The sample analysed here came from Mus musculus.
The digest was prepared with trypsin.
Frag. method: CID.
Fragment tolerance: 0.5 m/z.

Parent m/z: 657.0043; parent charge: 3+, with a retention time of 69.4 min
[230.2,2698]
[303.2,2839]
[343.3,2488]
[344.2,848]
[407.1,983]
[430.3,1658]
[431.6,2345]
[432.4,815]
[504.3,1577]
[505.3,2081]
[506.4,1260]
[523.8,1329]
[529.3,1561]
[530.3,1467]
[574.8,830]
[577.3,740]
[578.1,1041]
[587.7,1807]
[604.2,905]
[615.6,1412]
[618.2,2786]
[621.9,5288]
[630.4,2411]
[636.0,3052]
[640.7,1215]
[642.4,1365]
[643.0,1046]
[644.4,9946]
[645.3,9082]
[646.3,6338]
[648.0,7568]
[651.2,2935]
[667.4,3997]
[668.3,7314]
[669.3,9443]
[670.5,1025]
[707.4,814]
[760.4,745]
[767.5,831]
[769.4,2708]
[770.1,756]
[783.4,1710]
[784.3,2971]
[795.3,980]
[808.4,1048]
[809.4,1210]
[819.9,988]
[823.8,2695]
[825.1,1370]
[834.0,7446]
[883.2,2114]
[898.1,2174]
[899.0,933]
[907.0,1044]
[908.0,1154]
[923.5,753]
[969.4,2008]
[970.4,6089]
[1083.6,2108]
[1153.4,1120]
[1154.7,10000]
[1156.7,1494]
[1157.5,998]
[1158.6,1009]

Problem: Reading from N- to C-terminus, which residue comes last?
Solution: Arginine [R].

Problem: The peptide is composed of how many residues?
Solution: Its length is 14 residues.

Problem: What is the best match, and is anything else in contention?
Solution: (+229.16)-AFREEAIQFSEEQR
ID confidence: high
Alternatives: -

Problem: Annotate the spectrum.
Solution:
- y_2, 303.2
- y_5, 648.0
- y_6, 795.3
- y_7, 923.5
- b_3, 604.2
- b_7++, 523.8
- b_8++, 587.7
- b_11++, 769.4
- b_12++, 834.0
- b_13++, 898.1
- b_2-H2O, 430.3
- b_8-H2O, 1156.7
- b_11-H2O++, 760.4
- b_12-H2O++, 825.1
- p-H2O+++, 651.2
- b_8-H2O iso1, 1157.5